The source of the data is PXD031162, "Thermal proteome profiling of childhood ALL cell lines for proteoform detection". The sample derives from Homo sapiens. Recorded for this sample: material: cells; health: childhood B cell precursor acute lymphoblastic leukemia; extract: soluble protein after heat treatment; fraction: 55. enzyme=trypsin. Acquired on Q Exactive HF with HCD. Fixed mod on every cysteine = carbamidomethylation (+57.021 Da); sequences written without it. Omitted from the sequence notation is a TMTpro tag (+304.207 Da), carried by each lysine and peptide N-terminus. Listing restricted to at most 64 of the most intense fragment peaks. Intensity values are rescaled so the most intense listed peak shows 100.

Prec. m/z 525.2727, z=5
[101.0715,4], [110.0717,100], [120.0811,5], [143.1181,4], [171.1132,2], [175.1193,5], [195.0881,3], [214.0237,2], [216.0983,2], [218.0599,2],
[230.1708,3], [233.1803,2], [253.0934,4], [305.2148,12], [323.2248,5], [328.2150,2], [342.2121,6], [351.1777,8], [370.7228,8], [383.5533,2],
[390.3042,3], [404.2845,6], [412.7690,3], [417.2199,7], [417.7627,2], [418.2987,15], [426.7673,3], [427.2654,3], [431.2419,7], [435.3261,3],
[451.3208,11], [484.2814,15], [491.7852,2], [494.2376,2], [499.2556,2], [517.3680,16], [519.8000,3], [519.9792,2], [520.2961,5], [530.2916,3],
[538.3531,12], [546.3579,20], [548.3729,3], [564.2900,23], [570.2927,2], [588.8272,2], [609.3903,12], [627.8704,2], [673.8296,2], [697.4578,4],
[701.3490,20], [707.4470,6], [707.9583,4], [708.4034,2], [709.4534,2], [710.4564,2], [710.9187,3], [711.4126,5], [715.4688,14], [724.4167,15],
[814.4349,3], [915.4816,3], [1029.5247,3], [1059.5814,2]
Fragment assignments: 175.12 is y1 | 417.22 is y3 | 564.29 is y4 | 701.35 is y5 | 351.18 is y5^2+ | 814.43 is y6 | 915.48 is y7 | 1029.52 is y8 | 418.30 is b1 | 546.36 is b2 | 342.21 is b3^2+ | 370.72 is b4^2+ | 427.27 is b5^2+ | 491.79 is b6^2+ | 520.30 is b7^2+ | 588.83 is b8^2+ | 390.30 is a1 | 143.12 is internal-GL-CO | 171.11 is internal-GL | 195.09 is internal-HG | 216.10 is internal-NT | 218.06 is internal-GC | 101.07 is imm(Q) | 110.07 is imm(H) | 120.08 is imm(F) | 305.21 is cleaved tag
What it could be: {"LQHGLEGHTGCVNTLHFNQR": 0.99}
Modifications: only the fixed ones; Elemental formula: C106[13C]7H177N35[15N]2O33S; Error: +2.5 ppm; Intensity explained: 59%; Backbone bonds with an ion: 15 of 19; Source protein: DDB1- and CUL4-associated factor 8 (DCAF8, Q5TAQ9); Position in protein: 185-204; Neutral mass: 2621.327 Da; Order not shown by the fragments: T9-V12, N18-Q19